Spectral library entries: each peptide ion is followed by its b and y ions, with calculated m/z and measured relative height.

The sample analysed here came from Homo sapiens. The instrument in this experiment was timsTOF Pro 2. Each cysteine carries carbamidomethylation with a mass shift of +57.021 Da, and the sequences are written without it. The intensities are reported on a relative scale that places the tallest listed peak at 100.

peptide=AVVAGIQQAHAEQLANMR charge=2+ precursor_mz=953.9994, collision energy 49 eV
m=420.202;h=96 <y3>
m=491.239;h=100 <y4>
m=511.324;h=68 <b6>
m=861.425;h=75 <y7>
m=932.462;h=63 <y8>
m=975.537;h=59 <b10>
m=1046.574;h=25 <b11>
m=1069.521;h=76 <y9>
m=1140.558;h=43 <y10>

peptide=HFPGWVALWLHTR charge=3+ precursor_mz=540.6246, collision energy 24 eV
m=285.135;h=64 <b2>
m=356.698;h=100 <y5++>
m=398.200;h=34 <b7++>
m=413.226;h=41 <y3>
m=413.240;h=61 <y6++>
m=439.209;h=31 <b4>
m=448.759;h=27 <y7++>
m=454.742;h=49 <b8++>
m=498.293;h=38 <y8++>
m=526.310;h=99 <y4>
m=591.333;h=23 <y9++>
m=625.288;h=46 <b5>
m=668.370;h=75 <y11++>
m=672.854;h=29 <b11++>
m=712.389;h=86 <y5>
m=723.378;h=29 <b12++>
m=724.357;h=43 <b6>
m=741.904;h=40 <y12++>
m=795.394;h=22 <b7>
m=825.473;h=54 <y6>
m=896.510;h=49 <y7>
m=908.478;h=23 <b8>
m=995.578;h=37 <y8>

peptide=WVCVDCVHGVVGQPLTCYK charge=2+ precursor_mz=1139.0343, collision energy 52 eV
m=446.186;h=100 <b3>
m=571.254;h=39 <y4>
m=660.281;h=50 <b5>
m=781.391;h=69 <y6>
m=820.312;h=81 <b6>
m=966.471;h=46 <y8>
m=1212.529;h=37 <b10>
m=1221.630;h=46 <y11>
m=1311.597;h=39 <b11>

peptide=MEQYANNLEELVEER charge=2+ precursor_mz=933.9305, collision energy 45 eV
m=389.149;h=32 <b3>
m=433.204;h=48 <y3>
m=532.273;h=68 <y4>
m=623.249;h=54 <b5>
m=645.357;h=60 <y5>
m=851.335;h=74 <b7>
m=903.442;h=100 <y7>
m=1016.526;h=47 <y8>
m=1130.569;h=51 <y9>
m=1244.612;h=45 <y10>
m=1478.712;h=87 <y12>
m=1606.771;h=40 <y13>

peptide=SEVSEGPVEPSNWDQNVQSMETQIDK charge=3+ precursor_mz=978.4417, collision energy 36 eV
m=262.140;h=65 <y2>
m=316.150;h=54 <b3>
m=403.182;h=36 <b4>
m=503.282;h=35 <y4>
m=532.225;h=24 <b5>
m=540.255;h=35 <y9++>
m=589.246;h=57 <b6>
m=604.330;h=41 <y5>
m=646.811;h=58 <y11++>
m=686.299;h=35 <b7>
m=710.840;h=100 <y12++>
m=733.373;h=54 <y6>
m=768.354;h=41 <y13++>
m=785.368;h=46 <b8>
m=864.413;h=23 <y7>
m=914.410;h=43 <b9>
m=918.415;h=53 <y15++>
m=951.445;h=28 <y8>
m=961.931;h=43 <y16++>
m=1010.457;h=65 <y17++>
m=1011.463;h=32 <b10>
m=1074.979;h=54 <y18++>
m=1079.504;h=50 <y9>
m=1173.039;h=48 <y20++>
m=1178.572;h=23 <y10>
m=1201.550;h=40 <y21++>
m=1212.538;h=27 <b12>
m=1398.617;h=4 <b13>